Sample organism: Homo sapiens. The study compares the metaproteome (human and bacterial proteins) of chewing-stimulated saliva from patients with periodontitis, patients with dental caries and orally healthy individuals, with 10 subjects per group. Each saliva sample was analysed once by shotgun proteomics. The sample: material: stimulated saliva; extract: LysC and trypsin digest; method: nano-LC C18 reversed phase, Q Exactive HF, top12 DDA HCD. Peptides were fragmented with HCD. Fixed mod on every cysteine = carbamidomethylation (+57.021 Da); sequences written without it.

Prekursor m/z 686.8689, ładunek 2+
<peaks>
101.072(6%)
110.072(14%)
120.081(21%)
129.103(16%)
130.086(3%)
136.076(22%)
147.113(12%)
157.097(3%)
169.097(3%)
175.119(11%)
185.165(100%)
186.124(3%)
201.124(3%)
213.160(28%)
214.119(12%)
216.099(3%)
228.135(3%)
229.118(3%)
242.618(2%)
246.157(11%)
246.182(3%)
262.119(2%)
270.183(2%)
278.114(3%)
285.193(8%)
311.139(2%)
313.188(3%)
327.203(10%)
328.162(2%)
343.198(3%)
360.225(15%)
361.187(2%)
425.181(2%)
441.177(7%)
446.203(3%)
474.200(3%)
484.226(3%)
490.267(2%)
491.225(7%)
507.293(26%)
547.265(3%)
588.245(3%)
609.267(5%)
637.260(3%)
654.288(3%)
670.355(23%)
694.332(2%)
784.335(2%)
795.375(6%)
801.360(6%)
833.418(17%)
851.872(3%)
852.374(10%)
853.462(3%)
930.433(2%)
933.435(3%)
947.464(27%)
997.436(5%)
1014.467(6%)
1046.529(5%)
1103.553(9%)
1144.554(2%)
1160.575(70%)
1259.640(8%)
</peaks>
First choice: IVGGVNYYFNVK
Est. probability: 99%
Runners-up: none
PTMs: none
Theoretical neutral mass: 1371.7187 Da
Mass error: +3.3 ppm
Matched intensity: 77%
Protein match: Cystatin-D (CST5, P28325)
Residues: 78-89
Measured neutral mass: 1371.723 Da
Marked peaks: 185.165: a2, 1160.575: y10, 213.160: b2, 947.464: y7, 507.293: y4, 670.355: y5, 136.076: imm(Y), 120.081: imm(F), 833.418: y6, 129.103: y1-H2O, 360.225: y3, 214.119: int(VN), 147.113: y1, 327.203: b4, 1103.553: y9, 1259.640: y11, 441.177: int(NYY), 1046.529: y8, 157.097: int(VG), 130.086: y1-NH3, 343.198: y3-NH3, 186.124: int(VN-CO), 278.114: int(NY), 474.200: int(YYF), 588.245: int(NYYF), 313.188: int(VGGV), 246.182: y2, 262.119: int(FN), 490.267: y4-NH3, 270.183: b3, 425.181: int(YFN), 328.162: int(GGVN), 311.139: int(YF), 930.433: y7-NH3, 361.187: int(FNV)